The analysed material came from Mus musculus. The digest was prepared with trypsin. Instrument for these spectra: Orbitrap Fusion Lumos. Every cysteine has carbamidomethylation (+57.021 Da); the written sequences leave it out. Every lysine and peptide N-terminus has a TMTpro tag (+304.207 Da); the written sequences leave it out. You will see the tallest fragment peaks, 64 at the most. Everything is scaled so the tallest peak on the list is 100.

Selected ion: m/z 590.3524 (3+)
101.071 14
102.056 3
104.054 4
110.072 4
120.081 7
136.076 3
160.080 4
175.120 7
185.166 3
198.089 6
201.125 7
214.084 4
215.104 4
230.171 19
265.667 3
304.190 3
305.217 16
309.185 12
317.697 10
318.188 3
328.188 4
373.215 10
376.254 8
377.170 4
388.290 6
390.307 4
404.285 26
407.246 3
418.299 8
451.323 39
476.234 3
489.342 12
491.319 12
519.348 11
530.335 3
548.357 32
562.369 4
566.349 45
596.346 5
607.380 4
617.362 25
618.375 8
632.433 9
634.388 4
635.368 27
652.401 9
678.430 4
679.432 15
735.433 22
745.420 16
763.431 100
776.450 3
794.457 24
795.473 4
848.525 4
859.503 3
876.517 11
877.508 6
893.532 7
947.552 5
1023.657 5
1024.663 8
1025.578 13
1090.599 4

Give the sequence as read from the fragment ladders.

The neutral mass is 1768.035 Da for the 3+ precursor at m/z 590.3524.

Start at 19.018 (water plus a proton) and follow the y series from the C-terminus:
y1 451.323: +432.305 = K(+304.21)
y2 566.349: +115.026 = D
y3 679.432: +113.083 = L/I
y4 794.457: +115.025 = D
y5 893.532: +99.075 = V
The gap from the last y ion to the whole peptide (MH+) is 875.51, which corresponds to a gap of unknown composition

Start at 1.007 (a proton) and follow the b series from the N-terminus:
b1 404.285: +403.278 = V with the terminal +304.21
b2 491.319: +87.034 = S
b4 635.368: +144.049 = possibly G + S (order not shown)
b5 763.431: +128.063 = Q
b6 876.517: +113.086 = L/I

Result: VS[gap 144.049]QLVDLDK, incomplete where a mass is shown. Any L could be I.

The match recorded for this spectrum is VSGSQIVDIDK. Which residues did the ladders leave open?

144.049 Da is GS, whose residues add up to 144.053.
Calculated mass 1768.023 Da; observed 1768.035 Da.

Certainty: 99%
What each peak is: {"imm Q": 101.071, "int. VD": 215.104, "cleaved tag": 305.217, "int. IVD": 328.188, "b1": 404.285, "y1": 451.323, "b2": 491.319, "b3-H2O": 530.335, "y2": 566.349, "a4": 607.380, "b4-H2O": 617.362, "b4": 635.368, "y3": 679.432, "a5": 735.433, "b5-H2O": 745.420, "b5": 763.431, "y4-H2O": 776.450, "y4": 794.457, "a6": 848.525, "b6": 876.517, "y5": 893.532}